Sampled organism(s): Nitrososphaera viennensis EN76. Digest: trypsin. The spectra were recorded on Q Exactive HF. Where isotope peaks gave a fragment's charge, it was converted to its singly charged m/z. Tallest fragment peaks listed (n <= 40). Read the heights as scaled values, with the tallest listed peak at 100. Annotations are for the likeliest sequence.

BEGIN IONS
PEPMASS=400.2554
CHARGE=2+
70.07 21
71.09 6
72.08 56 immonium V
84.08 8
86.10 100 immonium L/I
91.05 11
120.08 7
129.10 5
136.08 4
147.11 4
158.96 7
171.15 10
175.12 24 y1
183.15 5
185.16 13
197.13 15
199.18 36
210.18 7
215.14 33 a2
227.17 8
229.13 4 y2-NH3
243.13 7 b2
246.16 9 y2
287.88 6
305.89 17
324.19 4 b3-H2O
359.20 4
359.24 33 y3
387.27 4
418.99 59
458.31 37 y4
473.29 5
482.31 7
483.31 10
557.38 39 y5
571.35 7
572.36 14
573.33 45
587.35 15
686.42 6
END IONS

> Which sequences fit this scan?
EIVVLAR (probable, 95%)

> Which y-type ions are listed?
y1, y2, y3, y4 and y5.

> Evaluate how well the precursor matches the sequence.
That is an error of -0.1 ppm, since the calculated m/z is 400.2554.